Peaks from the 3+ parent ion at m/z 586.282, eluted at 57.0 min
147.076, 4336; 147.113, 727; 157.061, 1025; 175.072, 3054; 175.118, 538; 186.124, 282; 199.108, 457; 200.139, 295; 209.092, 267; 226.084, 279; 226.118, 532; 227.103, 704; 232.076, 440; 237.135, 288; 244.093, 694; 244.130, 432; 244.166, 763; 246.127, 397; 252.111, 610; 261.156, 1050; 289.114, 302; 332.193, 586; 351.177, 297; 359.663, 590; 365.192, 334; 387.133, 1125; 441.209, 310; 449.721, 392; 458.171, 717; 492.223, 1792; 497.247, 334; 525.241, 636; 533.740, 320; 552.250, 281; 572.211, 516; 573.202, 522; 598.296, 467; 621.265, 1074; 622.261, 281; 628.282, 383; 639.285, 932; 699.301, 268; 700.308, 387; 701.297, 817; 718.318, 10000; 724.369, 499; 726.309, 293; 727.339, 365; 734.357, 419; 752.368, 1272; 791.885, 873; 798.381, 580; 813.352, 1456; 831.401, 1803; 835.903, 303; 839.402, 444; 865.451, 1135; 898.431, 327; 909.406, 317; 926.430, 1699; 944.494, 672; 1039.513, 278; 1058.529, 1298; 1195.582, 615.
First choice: SSSSNVHNILPEC(cam)ANK
How sure: 0.99
Mods: carbamidomethylation on C13 | Explained intensity: 77% | Bond coverage: 11 of 15 | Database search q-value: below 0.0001 | Protein match: IQ motif containing GTPase activating protein 2 (Iqgap2, A0A8I6AM38) | Location: 563-578 | Organism: Rattus norvegicus
Peak assignments: a2 (147.076) | y1 (147.113) | b2-18 (157.061) | b2 (175.072) | int. PE-28 (199.108) | int. PE-18 (209.092) | int. PE (227.103) | int. C(cam)A (232.076) | int. VH (237.135) | b3-18 (244.093) | y2-17 (244.130) | int. HN (252.111) | y2 (261.156) | int. SSN (289.114) | y3 (332.193) | int. NVH (351.177) | y6^2+ (359.663) | int. HNI (365.192) | int. PEC(cam) (387.133) | int. PEC(cam)A (458.171) | y4 (492.223) | int. PEC(cam)AN (572.211) | y10^2+ (598.296) | y5 (621.265) | b7 (699.301) | y6-18 (700.308) | y6-17 (701.297) | y6 (718.318) | y14^2+ (791.885) | b8 (813.352) | y7 (831.401) | a9 (898.431) | b9-17 (909.406) | b9 (926.430) | y8 (944.494) | b10 (1039.513) | y9 (1058.529) | y10 (1195.582)

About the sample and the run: Sampled organism(s): Rattus norvegicus. Sample conditions: strain: Sprague-Dawley; material: liver; treatment: disulfiram; dose: 100 mg/kg body weight; medium: standard diet; time: 12 weeks. Digest: trypsin. MS/MS on Q Exactive, fragmentation by HCD.